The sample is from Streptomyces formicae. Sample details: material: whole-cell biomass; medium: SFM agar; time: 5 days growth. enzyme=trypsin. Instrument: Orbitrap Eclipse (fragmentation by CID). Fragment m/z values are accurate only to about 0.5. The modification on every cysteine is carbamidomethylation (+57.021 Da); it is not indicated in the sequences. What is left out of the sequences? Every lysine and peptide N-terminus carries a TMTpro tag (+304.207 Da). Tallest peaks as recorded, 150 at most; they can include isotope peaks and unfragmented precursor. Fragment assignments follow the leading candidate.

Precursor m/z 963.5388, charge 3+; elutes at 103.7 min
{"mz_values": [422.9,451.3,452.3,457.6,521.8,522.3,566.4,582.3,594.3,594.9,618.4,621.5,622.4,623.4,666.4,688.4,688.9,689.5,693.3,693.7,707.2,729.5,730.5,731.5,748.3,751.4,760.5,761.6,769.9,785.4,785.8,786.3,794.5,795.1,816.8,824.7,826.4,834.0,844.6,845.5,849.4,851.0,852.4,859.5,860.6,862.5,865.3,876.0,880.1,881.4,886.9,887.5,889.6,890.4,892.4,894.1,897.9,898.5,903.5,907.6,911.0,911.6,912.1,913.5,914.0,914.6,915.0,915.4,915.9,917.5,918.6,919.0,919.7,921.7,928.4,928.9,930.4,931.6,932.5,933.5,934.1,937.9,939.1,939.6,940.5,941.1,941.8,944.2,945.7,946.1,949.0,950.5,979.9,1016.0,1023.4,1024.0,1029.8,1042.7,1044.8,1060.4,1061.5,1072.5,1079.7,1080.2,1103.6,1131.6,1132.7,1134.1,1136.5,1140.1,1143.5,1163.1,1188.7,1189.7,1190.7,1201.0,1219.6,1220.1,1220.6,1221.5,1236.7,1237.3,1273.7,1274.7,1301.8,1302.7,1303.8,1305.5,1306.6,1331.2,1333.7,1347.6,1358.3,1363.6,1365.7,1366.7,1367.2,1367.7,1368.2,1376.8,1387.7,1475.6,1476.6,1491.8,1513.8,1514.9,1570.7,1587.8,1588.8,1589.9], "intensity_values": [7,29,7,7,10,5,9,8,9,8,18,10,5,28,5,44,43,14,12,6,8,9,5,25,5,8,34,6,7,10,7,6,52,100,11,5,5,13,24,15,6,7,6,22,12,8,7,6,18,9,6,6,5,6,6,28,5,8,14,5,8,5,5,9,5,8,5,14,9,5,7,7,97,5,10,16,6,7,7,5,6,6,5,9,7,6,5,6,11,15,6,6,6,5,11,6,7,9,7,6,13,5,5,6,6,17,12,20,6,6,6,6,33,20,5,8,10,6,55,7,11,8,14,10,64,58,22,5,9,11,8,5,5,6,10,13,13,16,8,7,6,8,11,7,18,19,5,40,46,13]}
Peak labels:
- b10, 1301.8
- b10 M+1, 1302.7
- y12(2+), 794.5
- y12 M+1, 1588.8
- y10(2+), 688.4
- y12, 1587.8
- y4, 760.5
- b9, 1188.7
- y1, 451.3
- y3, 623.4
- b4, 731.5
- b5, 844.6
- y5, 859.5
- b19(2+), 1134.1
- b9 M+1, 1189.7
- b12 M+1, 1514.9
- b3, 618.4
- b12, 1513.8
- b8, 1131.6
- b5 M+1, 845.5
- a10, 1273.7
- b8 M+1, 1132.7
- y5 M+1, 860.6
- y8 or b21(2+), 1219.6
- b7-H2O, 1042.7
- b6-H2O, 913.5
- y2, 566.4
- b6, 931.6
- y1 M+1, 452.3
- y13(2+), 851.0
- y4 M+1, 761.6
- y18(2+), 1079.7
Interpretation: IAELLSEAGLPDGVFNVVHGDK, almost certain, 99%
Modifications: only the fixed ones; Chemical formula: C118[13C]14H212N28[15N]4O39; Theoretical neutral mass: 2887.5941 Da; Source protein: methylmalonate-semialdehyde dehydrogenase (CoA acylating) (KY5_2882c, A0A291Q7Y1); Order not shown by the fragments: I1-E3, E7-A8, P11-D12, G13-V17